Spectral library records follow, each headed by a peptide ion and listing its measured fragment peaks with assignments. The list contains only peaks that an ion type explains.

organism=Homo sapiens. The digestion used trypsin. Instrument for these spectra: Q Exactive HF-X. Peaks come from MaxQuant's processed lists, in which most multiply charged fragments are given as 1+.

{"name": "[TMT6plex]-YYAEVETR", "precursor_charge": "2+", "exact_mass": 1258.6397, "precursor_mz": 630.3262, "peakList": [[102.055,9,"immonium E"],[112.087,7,"immonium R-NH3"],[136.076,43,"immonium Y"],[158.093,11,"y1-NH3"],[175.119,45,"y1"],[230.171,100,"intact tag"],[259.141,7,"y2-NH3"],[276.168,40,"y2"],[364.151,4,"int. YAE"],[365.240,9,"a1"],[393.234,11,"b1"],[504.279,7,"y4"],[556.301,7,"b2"],[627.336,8,"b3"],[704.360,4,"y6"],[728.384,5,"a4"],[756.379,25,"b4"],[855.448,8,"b5"],[867.423,7,"y7"],[984.491,7,"b6"],[1259.649,22,"precursor"]]}
Probability correct: 0.99

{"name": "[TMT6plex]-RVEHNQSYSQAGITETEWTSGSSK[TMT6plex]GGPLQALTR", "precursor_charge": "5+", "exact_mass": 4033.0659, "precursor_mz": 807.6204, "peakList": [[101.071,3,"immonium Q"],[102.055,7,"immonium E"],[136.076,3,"immonium Y"],[159.092,30,"immonium W"],[175.119,10,"y1"],[203.103,6,"int. TE-CO"],[213.088,7,"int. TE-H2O"],[230.171,13,"intact tag"],[231.098,12,"int. TE"],[259.139,3,"y2-NH3"],[460.289,4,"y4"],[588.349,4,"y5"],[614.385,3,"b3"],[798.485,4,"y7"],[912.530,10,"y9"],[993.545,8,"b6"],[1062.568,8,"b7-H2O"],[1080.578,13,"b7"],[1215.647,9,"y21-H2O²⁺"],[1225.630,4,"b8-H2O"],[1243.643,16,"b8"],[1269.788,6,"y10"],[1312.663,14,"b9-H2O"],[1330.677,18,"b9"],[1356.822,7,"y11"],[1430.739,13,"a10"],[1440.720,19,"b10-H2O"],[1443.853,9,"y12"],[1458.734,43,"b10"],[1500.874,34,"y13"],[1512.751,6,"b11-NH3"],[1529.771,37,"b11"],[1569.776,13,"b12-NH3"],[1586.796,100,"b12"],[1587.911,49,"y14"],[1688.956,56,"y15"],[1699.876,25,"b13"],[1782.915,16,"b14-H2O"],[1800.925,16,"b14"],[1929.968,8,"b15"],[2087.118,3,"y18-H2O"],[2143.051,4,"b17-NH3"],[2234.171,6,"y19"],[2318.210,3,"y20-NH3"]]}
Probability correct: 0.99

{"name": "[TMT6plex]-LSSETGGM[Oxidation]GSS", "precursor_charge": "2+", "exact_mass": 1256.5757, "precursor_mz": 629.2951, "peakList": [[102.055,9,"immonium E"],[104.053,30,"immonium M"],[106.050,11,"y1"],[117.066,9,"int. GS-CO"],[141.066,6,"int. TG-H2O"],[145.061,22,"int. GS"],[159.077,5,"int. TG"],[175.072,11,"y2-H2O"],[193.082,14,"y2"],[205.065,13,"int. GM[Oxidation]"],[216.098,7,"int. TGG"],[230.171,72,"intact tag"],[232.093,19,"y3-H2O"],[262.086,4,"int. GGM[Oxidation]"],[315.260,11,"a1"],[343.255,20,"b1"],[430.289,14,"b2"],[499.313,7,"b3-H2O"],[517.319,14,"b3"],[618.367,14,"a4"],[646.363,38,"b4"],[719.416,7,"a5"],[729.400,27,"b5-H2O"],[747.411,14,"b5"],[786.421,24,"b6-H2O"],[804.432,22,"b6"],[833.459,10,"a7"],[843.443,21,"b7-H2O"],[861.454,100,"b7"],[1001.514,8,"b9-CH4SO"]]}
Probability correct: 0.99

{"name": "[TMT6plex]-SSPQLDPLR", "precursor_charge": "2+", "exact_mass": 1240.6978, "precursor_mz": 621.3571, "peakList": [[101.071,3,"immonium Q"],[112.087,2,"immonium R-NH3"],[158.093,5,"y1-NH3"],[175.119,44,"y1"],[183.150,9,"int. PL-CO"],[185.093,2,"int. SP"],[211.145,6,"int. PL"],[226.119,6,"int. PQ"],[230.171,57,"intact tag"],[271.177,5,"y2-NH3"],[289.208,4,"a1"],[317.203,11,"b1"],[367.246,4,"y3-H2O"],[368.230,13,"y3-NH3"],[376.240,8,"a2"],[385.257,100,"y3"],[386.224,2,"b2-H2O"],[404.235,19,"b2"],[454.231,5,"int. PQLD"],[601.352,4,"a4"],[629.347,13,"b4"],[714.434,3,"a5"],[742.432,5,"b5"],[838.482,3,"y7"],[857.459,38,"b6"],[925.513,2,"y8"],[1241.703,23,"precursor"]]}
Probability correct: 0.99

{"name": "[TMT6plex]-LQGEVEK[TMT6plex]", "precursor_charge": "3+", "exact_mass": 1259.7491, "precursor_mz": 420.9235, "peakList": [[102.055,33,"immonium E"],[230.171,100,"intact tag"],[244.159,10,"y2-H2O²⁺"],[343.255,32,"b1"],[376.277,61,"y1"],[443.321,9,"a2"],[471.315,26,"b2"],[487.309,12,"y2-H2O"],[505.319,59,"y2"],[511.308,7,"b3-NH3"],[528.335,29,"b3"],[604.387,9,"y3"],[629.383,20,"a4"],[657.378,38,"b4"]]}
Probability correct: 0.98

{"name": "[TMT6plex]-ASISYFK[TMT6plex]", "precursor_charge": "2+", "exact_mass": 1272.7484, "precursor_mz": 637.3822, "peakList": [[120.081,10,"immonium F"],[136.076,20,"immonium Y"],[230.171,100,"intact tag"],[273.213,13,"a1"],[301.209,18,"b1"],[360.245,4,"a2"],[376.277,37,"y1"],[388.240,22,"b2"],[473.330,8,"a3"],[501.325,13,"b3"],[523.346,14,"y2"],[570.347,3,"b4-H2O"],[588.357,15,"b4"],[686.410,8,"y3"],[723.427,5,"a5"],[733.411,4,"b5-H2O"],[751.422,6,"b5"],[756.409,3,"y4-NH3"],[773.443,14,"y4"],[886.529,3,"y5"],[898.489,3,"b6"],[973.558,7,"y6"],[1273.760,49,"precursor"]]}
Probability correct: 0.99